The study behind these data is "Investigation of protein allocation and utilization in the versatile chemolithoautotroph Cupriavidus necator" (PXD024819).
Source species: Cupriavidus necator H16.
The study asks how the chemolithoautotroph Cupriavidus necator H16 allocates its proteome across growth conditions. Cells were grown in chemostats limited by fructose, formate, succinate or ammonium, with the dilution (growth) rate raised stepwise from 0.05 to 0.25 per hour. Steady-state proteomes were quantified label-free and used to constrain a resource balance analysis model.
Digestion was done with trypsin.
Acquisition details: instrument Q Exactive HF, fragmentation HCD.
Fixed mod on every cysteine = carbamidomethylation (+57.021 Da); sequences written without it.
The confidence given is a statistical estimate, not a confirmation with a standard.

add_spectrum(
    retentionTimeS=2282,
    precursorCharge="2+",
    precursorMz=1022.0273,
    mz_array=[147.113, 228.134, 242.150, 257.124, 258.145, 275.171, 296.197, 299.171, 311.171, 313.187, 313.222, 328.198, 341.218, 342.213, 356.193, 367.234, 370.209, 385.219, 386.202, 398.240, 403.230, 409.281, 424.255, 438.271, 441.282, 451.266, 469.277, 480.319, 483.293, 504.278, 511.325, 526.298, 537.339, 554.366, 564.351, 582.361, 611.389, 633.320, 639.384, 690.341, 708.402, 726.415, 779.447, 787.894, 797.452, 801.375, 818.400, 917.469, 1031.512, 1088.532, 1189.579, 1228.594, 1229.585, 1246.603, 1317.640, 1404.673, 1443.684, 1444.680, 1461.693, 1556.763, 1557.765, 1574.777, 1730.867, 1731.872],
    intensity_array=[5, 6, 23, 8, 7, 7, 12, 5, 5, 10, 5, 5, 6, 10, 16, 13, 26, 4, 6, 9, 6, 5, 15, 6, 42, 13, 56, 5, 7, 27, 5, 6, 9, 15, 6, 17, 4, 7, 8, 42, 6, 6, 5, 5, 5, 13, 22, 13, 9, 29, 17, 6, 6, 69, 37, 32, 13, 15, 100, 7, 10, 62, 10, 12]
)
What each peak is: 147.113 [y(1) +K]; 275.171 [y(2) +Q]; 403.230 [y(3) +Q]; 504.278 [y(4) +T]; 633.320 [y(5) +E]; 690.341 [y(6) +G]; 818.400 [y(7) +Q]; 917.469 [y(8) +V]; 1031.512 [y(9) +N]; 1088.532 [y(10) +G]; 1189.579 [y(11) +T]; 1246.603 [y(12) +G]; 1317.640 [y(13) +A]; 1404.673 [y(14) +S]; 1461.693 [y(15) +G]; 1574.777 [y(16) +L]; 787.894 [y(16)^2]; 1730.867 [y(18) +GV]; 242.150 [b(3) +GAL]; 313.187 [b(4) +A]; 370.209 [b(5) +G]; 469.277 [b(6) +V]; 582.361 [b(7) +L]; 639.384 [b(8) +G]; 726.415 [b(9) +S]; 797.452 [b(10) +A]; 258.145 [y(2)-17]; 385.219 [y(3)-18]; 386.202 [y(3)-17]; 801.375 [y(7)-17]; 1228.594 [y(12)-18]; 1229.585 [y(12)-17]; 1443.684 [y(15)-18]; 1556.763 [y(16)-18]; 451.266 [b(6)-18]; 564.351 [b(7)-18]; 708.402 [b(9)-18]; 779.447 [b(10)-18]; 342.213 [a(5)]; 441.282 [a(6)]; 554.366 [a(7)]; 611.389 [a(8)]; 228.134 [int(VQ)]; 257.124 [int(QQ)]; 341.218 [int(LAGV)]; 1444.680 [y(15)-18+i]; 1557.765 [y(16)-18+i]; 1731.872 [y(18)+i]
Potential peptides: {"GALAGVLGSAGTGNVQGETQQK": "99%"}
Mods: none; Molecular formula: C84H143N27O32; Calculated mass: 2042.0392 Da; Mass error: +0.4 ppm; Bonds covered: 19 of 21; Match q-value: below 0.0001; From protein: Fructose-1,6-bisphosphatase class 1 1 (fbp1, Q0KCY0); Protein positions: 45-66; Species: Cupriavidus necator; Observed mass: 2042.040 Da